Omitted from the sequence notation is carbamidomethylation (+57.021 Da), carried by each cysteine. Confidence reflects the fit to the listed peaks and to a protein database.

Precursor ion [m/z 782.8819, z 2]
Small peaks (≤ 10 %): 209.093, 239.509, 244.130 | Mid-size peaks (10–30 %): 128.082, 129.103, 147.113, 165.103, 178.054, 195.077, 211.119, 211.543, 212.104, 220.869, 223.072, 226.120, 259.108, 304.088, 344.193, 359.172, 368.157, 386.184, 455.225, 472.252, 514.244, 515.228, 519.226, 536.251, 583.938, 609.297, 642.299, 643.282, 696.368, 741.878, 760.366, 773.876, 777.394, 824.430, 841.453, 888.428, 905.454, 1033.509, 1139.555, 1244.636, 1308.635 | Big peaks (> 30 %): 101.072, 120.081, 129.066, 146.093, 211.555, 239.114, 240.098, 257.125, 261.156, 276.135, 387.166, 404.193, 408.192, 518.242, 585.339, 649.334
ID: QQFQQQQLQM[+15.9949]NK (99%)
Mods: oxidation on M10 | Matched intensity: 70% | Cleavages seen: 10 of 11 | Protein's organism: Homo sapiens | Order not shown by the fragments: none
Marked peaks: 101.072 (a1), 120.081 (F immonium), 129.103 (y1-H2O), 147.113 (y1), 239.114 (b2-H2O), 240.098 (b2-NH3), 244.130 (y2-NH3), 257.125 (b2), 261.156 (y2), 276.135 (internal QF), 344.193 (y3-CH4SO), 386.184 (b3-H2O), 387.166 (b3-NH3), 404.193 (b3), 408.192 (y3), 472.252 (y4-CH4SO), 514.244 (b4-H2O), 515.228 (b4-NH3), 518.242 (y4-H2O), 519.226 (y4-NH3), 536.251 (y4), 585.339 (y5-CH4SO), 642.299 (b5-H2O), 643.282 (b5-NH3), 649.334 (y5), 760.366 (y6-NH3), 773.876 (p-H2O++), 777.394 (y6), 841.453 (y7-CH4SO), 888.428 (y7-NH3), 905.454 (y7), 1033.509 (y8), 1139.555 (b9-H2O), 1244.636 (y10-CH4SO), 1308.635 (y10)

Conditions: Taxonomy: Homo sapiens. Conditions of this sample: strain: SK-LMS-1; material: cell lysate; genotype: HDAC4-GFP expression; treatment: HDAC4-GFP pull-down (GFP-Trap beads); extract: immunoprecipitate, in-gel trypsin digest; method: nano LC-MS/MS, Top20 data-dependent acquisition. The sample was digested using trypsin. Dissociation method: HCD.